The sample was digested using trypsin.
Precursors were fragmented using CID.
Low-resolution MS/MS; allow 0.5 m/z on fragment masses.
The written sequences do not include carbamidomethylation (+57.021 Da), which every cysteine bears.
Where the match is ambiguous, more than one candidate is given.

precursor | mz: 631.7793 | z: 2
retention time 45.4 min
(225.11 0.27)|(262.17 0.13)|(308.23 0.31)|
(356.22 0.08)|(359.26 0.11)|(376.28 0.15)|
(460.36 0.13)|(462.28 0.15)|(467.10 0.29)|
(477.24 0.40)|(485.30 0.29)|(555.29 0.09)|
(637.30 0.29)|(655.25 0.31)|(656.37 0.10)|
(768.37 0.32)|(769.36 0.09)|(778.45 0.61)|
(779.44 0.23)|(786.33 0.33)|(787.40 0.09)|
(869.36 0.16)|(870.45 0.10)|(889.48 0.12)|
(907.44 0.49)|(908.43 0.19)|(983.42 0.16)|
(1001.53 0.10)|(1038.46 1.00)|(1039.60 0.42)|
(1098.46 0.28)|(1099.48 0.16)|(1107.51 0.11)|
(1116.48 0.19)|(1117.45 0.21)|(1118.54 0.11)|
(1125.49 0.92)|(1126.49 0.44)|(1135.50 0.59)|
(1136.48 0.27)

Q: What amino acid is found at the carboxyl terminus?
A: Lysine (K)

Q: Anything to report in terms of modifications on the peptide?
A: No.

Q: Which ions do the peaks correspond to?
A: b2 (225.11); y2 (262.17); b3 (356.22); y3-NH3 (359.26); y3 (376.28); b4-H2O (467.10); y4 (477.24); b4 (485.30); b6-H2O (637.30); b6 (655.25); b6 isotope (656.37); b7-H2O (768.37); b7-H2O isotope (769.36); y7 (778.45); y7 isotope (779.44); b7 (786.33); b7 isotope (787.40); b8-H2O (869.36); b8-H2O isotope (870.45); y8-H2O (889.48); y8 (907.44); y8 isotope (908.43); b9-H2O (983.42); b9 (1001.53); y9 (1038.46); y9 isotope (1039.60); b10-H2O (1098.46); b10-H2O isotope (1099.48); y10-H2O (1107.51); b10 (1116.48); y10 (1125.49); y10 isotope (1126.49)

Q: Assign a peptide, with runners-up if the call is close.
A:
- HSMEGIMTNDK - 0.99

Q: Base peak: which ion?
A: It is y9 at m/z 1038.46: the last 9 residues (MEGIMTNDK), charge 1+.

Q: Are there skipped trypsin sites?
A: Zero missed sites.